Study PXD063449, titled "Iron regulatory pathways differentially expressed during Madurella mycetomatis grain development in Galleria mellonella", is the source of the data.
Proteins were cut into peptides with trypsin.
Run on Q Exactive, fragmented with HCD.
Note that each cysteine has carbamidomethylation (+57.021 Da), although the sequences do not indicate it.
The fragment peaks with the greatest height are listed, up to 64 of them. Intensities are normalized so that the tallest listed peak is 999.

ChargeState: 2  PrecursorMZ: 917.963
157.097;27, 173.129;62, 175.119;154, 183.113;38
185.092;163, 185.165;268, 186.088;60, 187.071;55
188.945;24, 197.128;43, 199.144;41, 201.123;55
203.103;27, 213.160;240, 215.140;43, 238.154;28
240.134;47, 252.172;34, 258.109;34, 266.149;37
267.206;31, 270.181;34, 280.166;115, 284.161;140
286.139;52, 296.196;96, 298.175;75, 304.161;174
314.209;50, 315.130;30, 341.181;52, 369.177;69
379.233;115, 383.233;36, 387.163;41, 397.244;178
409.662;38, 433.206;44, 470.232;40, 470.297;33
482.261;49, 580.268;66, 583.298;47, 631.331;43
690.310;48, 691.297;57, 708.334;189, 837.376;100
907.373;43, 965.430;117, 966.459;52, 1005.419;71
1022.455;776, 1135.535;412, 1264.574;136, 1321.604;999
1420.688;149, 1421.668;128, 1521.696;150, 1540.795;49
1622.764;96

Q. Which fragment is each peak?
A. 175.119 (y1 +R) | 304.161 (y2 +E) | 433.206 (y3 +E) | 580.268 (y4 +F) | 708.334 (y5 +Q) | 837.376 (y6 +E) | 965.430 (y7 +Q) | 1022.455 (y8 +G) | 1135.535 (y9 +I) | 1264.574 (y10 +E) | 1321.604 (y11 +G) | 1420.688 (y12 +V) | 1521.696 (y13 +T) | 1622.764 (y14 +T) | 213.160 (b2 +VL) | 314.209 (b3 +T) | 690.310 (y5-H2O) | 691.297 (y5-NH3) | 1005.419 (y8-NH3) | 296.196 (b3-H2O) | 397.244 (b4-H2O) | 185.165 (a2) | 157.097 (int VG) | 173.129 (int TV-CO) | 183.113 (int TV-H2O) | 185.092 (int TT-H2O) | 186.088 (int GQ) | 187.071 (int GE) | 197.128 (int LT-H2O) | 201.123 (int TV) | 203.103 (int TT) | 215.140 (int LT) | 258.109 (int QE) | 286.139 (int VGE) | 315.130 (int GQE)

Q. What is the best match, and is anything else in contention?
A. {"VLTTVGEIGQEQFEER": "99%"}

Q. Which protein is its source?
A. Glucosamine 6-phosphate N-acetyltransferase (MMYC01_204020, A0A175W513), residues 44 to 59.

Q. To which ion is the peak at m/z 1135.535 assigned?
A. Identity of m/z 1135.535: y9 - the last 9 residues (IGQEQFEER), charge 1+.